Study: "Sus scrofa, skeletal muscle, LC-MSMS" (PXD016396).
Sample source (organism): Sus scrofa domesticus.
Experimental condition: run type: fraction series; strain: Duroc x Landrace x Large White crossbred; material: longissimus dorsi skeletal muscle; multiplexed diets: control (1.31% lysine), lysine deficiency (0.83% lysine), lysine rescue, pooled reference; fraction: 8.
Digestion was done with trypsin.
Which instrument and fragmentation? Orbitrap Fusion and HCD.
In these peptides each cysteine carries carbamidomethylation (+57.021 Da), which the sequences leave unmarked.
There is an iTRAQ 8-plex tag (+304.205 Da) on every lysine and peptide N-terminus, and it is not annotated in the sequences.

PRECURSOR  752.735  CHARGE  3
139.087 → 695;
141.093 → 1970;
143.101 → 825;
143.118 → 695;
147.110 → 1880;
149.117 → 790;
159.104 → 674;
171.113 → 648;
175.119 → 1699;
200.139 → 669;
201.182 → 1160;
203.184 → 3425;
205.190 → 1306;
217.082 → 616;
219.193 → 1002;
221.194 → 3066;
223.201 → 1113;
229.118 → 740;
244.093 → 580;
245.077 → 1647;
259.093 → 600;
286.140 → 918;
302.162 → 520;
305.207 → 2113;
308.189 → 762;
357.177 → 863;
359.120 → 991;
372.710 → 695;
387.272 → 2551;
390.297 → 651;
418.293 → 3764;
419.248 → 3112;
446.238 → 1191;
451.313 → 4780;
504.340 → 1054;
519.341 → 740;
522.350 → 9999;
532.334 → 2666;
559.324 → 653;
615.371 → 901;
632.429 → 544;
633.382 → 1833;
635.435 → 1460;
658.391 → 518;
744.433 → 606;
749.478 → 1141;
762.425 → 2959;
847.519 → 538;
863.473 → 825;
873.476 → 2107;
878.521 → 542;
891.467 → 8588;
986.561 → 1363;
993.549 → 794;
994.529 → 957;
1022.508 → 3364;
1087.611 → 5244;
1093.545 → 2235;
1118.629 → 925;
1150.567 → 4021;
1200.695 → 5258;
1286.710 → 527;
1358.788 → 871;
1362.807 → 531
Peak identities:
  143.118 internal GL-28
  171.113 internal GL
  217.082 internal DE-28
  229.118 internal LD
  244.093 internal EN
  245.077 internal DE
  259.093 internal EE
  286.140 internal GLD
  357.177 internal ENI
  359.120 internal DEN
  419.248 b(1)
  451.313 y(1)
  504.340 a(2)
  522.350 y(2)
  532.334 b(2)
  615.371 b(3)-18
  633.382 b(3)
  635.435 y(3)
  749.478 y(4)
  762.425 b(4)
  863.473 a(5)
  878.521 y(5)
  891.467 b(5)
  993.549 y(6)
  1022.508 b(6)
  1093.545 b(7)
  1150.567 b(8)
Plausible peptides:
* NLTEEMAGLDENIAK (0.99)
Calculated monoisotopic mass: 2255.1929 Da | Intensity explained: 52% | Bonds covered: 14 of 14 | Order taken from the database: none
Likely co-fragmented peptide: ITLSQVGDVLR [z=2] - y(1) 175.119, y(3) 387.272, b(2) 519.341, b(5) 847.519, y(8) 873.476, y(9) 986.561, y(10) 1087.611, b(8) 1118.629